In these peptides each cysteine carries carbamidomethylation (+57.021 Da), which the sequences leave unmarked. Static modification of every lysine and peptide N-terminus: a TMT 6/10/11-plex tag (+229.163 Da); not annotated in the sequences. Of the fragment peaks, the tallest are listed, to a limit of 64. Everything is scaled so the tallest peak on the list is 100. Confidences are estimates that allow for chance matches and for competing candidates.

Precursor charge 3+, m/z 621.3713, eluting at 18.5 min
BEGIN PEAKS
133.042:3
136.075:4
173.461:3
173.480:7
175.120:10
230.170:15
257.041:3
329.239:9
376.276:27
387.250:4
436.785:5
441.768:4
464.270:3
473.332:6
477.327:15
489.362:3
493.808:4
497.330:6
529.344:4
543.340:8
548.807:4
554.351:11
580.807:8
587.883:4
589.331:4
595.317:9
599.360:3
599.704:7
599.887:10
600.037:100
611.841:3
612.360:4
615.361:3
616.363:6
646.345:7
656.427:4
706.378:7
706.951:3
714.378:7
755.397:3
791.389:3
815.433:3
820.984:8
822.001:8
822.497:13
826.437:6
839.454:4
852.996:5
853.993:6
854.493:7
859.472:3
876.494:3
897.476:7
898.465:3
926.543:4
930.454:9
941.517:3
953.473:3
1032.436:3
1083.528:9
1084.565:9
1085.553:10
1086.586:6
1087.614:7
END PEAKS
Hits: {"DKAVGGVLITM(+15.99)QR": 0.90}
Calculated mass: 1861.0861 Da; Precursor mass error: +3.2 ppm; Explained intensity: 37%; Bond coverage: 8 of 12; Source protein: Flagellar associated protein (CHLRE_02g077750v5, A0A2K3E094); Protein positions: 722-734; Measured neutral mass: 1861.092 Da; Order taken from the database: D1-A3, M11-Q12
Fragment matches:
ion	m/z
y1	175.120
tag ion	230.170
b3 2+	387.250
b4 2+	436.785
b6 2+	493.808
b7 2+	543.340
b8 2+	599.887
prec-CH4SO 3+	600.037
prec-H2O 3+	615.361
y5-H2O	646.345
b9 2+	656.427
b10 2+	706.951
y7-NH3	859.472
y7	876.494
y9-CH4SO	926.543

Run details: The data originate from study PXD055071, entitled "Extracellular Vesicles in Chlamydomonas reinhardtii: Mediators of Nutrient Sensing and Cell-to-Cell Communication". The biological source of the sample is Chlamydomonas reinhardtii. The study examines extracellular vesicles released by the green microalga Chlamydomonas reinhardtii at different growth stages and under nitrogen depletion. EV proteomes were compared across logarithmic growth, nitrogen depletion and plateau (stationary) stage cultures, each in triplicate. Recorded for this sample: material: extracellular vesicles from culture medium. The digestion used trypsin. The fragmentation method was HCD, and the measurements were made on Orbitrap Fusion.